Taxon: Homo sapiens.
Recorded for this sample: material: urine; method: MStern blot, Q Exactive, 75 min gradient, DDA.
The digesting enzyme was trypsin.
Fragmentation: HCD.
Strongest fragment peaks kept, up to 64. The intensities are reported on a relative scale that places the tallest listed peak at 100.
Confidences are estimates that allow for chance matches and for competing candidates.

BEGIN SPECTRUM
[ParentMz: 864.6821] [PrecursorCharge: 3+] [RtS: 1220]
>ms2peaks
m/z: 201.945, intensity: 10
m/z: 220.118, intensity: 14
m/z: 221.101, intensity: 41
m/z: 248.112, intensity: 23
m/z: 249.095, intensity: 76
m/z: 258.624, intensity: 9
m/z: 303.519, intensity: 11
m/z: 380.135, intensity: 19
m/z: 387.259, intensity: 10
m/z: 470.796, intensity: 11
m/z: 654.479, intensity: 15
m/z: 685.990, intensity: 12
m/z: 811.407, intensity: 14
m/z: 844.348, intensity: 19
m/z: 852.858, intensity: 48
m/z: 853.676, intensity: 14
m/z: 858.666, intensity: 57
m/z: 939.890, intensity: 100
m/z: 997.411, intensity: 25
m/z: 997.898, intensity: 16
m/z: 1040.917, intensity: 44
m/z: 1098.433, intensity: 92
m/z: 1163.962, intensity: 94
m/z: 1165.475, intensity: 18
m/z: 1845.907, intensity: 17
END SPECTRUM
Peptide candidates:
1) QHMDSDSSPSSSSTYC[Carbamidomethyl]NQMMRR | fairly confident
Modified residues: carbamidomethylation on C16
Chemical formula: C99H158N34O40S4
Calculated monoisotopic mass: 2591.0257 Da
Precursor error: -0.5 ppm
Share of listed intensity explained: 74%
Source protein: Ribonuclease pancreatic (RNASE1, P07998)
Location: 39-60
Observed mass: 2591.024 Da
Ions assigned:
b2-H2O: 248.112
b2-NH3: 249.095
b3-NH3: 380.135
y14-NH3^2: 844.348
y14^2: 852.858
p-H2O^3: 858.666
y16^2: 939.890
y17^2: 997.411
y18^2: 1040.917
y19^2: 1098.433
y20^2: 1163.962